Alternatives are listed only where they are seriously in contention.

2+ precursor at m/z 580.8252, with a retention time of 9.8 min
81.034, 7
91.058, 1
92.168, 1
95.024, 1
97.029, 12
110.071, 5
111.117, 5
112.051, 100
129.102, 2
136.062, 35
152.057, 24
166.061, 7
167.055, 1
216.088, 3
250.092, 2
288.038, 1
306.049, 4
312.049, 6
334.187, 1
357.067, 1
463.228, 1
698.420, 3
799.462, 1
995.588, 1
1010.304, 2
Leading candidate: (+27.99)-HPVTPAGKPTK
Confidence in the match: weak, 40%
Could also be: none in contention
Observed mass: 1159.636 Da
Peak annotations: y_7+ 698.420 | y_8+ 799.462 | y_10+ 995.588 | b_1+ 166.061 | b_4+ 463.228 | y_1-H2O+ 129.102 | a_3+ 334.187 | Imm-H 110.071

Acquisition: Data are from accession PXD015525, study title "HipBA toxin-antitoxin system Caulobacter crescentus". The origin of the sample is Caulobacter vibrioides NA1000. Conditions of this sample: strain: NA1000; material: cells; genotype: wild type; time: exponential phase; medium: PYE; extract: SCX fraction, IMAC phosphopeptide enrichment. The peptides come from proteins digested with trypsin. The instrument was Q Exactive, and the fragmentation method was HCD.